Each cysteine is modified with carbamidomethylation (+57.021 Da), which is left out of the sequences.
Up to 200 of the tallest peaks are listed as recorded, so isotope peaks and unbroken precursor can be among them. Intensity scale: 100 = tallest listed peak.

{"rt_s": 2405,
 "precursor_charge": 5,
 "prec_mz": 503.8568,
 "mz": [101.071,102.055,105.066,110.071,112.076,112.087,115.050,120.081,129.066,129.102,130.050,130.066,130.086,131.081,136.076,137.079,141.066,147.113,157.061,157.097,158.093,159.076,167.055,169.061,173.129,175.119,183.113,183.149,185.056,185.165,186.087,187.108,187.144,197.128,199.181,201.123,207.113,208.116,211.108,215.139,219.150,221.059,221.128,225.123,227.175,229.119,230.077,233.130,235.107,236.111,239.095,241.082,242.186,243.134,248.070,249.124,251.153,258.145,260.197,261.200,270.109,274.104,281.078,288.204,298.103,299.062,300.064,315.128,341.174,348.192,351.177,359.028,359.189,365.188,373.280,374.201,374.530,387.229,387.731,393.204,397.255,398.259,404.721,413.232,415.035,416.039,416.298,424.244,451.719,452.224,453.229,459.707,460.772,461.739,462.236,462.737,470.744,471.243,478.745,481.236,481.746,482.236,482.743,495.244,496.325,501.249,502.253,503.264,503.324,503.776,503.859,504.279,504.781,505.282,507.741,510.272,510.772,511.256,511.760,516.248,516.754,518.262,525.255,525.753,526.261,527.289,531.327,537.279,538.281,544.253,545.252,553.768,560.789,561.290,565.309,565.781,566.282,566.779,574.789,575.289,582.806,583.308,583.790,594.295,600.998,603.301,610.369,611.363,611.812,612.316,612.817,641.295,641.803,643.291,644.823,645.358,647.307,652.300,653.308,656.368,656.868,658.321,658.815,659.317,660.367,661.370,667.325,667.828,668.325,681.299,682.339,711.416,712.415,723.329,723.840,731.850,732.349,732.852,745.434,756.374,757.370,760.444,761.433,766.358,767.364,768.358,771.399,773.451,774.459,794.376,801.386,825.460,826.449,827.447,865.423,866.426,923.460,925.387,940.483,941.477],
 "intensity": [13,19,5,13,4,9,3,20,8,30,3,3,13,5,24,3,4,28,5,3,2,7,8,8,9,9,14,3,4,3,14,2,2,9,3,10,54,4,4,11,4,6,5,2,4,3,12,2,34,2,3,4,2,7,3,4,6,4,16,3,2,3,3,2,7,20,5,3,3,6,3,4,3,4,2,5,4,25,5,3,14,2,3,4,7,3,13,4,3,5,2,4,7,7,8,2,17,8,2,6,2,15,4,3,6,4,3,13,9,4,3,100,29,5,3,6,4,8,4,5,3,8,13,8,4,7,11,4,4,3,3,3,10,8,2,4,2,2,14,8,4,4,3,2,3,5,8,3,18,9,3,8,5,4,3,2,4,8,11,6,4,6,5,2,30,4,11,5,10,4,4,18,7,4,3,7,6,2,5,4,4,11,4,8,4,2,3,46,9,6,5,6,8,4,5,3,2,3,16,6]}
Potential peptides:
#1 TGDNRKETFVGQELN(+0.98)NTNVHLK (tentative)
#2 TGDNRKETFVGQELNN(+0.98)TNVHLK (tentative)
Positional isomers that this scan does not fully resolve.
Neutral mass: 2514.248 Da
Peaks accounted for under the best match:
101.07,immonium Q
102.06,immonium E
110.07,immonium H
112.09,immonium R-NH3
120.08,immonium F
129.10,y1-H2O
130.09,y1-NH3
131.08,a2
141.07,b2-H2O
147.11,y1
159.08,b2
242.19,y2-H2O
260.20,y2
261.20,y2 13C
274.10,b3
315.13,internal-GQE
348.19,internal-TFV
351.18,internal-NVH
397.26,y3
398.26,y3 13C
404.72,y7-NH3++
413.23,y7++
451.72,b8++
452.22,internal-TNVH
453.23,internal-TNVH 13C
461.74,y8-H2O++
462.24,y8-NH3++
462.74,y8-NH3++ 13C
470.74,y8++
471.24,y8++ 13C
496.33,y4
503.86,parent^5
516.25,b9-H2O++
516.75,b9-H2O++ 13C
525.26,b9++
525.75,b9++ 13C
527.29,y9++
544.25,b5
565.78,b10-H2O++
566.28,b10-H2O++ 13C
566.78,b10-H2O++ 13C2
574.79,b10++
575.29,b10++ 13C
582.81,y10-H2O++
583.31,y10-H2O++ 13C
594.30,b11-H2O++
603.30,b11++
610.37,y5
658.32,b12-H2O++
658.82,b12-NH3++
659.32,b12-NH3++ 13C
667.33,b12++
667.83,b12++ 13C
711.42,y6
712.42,y6 13C
723.33,b13-NH3++
731.85,b13++
732.35,b13++ 13C
732.85,b13++ 13C2
801.39,b7
825.46,y7
923.46,y8-NH3
940.48,y8

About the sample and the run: The sample was obtained from Homo sapiens. Conditions of this sample: material: ejaculated spermatozoa. Proteins were digested with trypsin. Frag. method: HCD.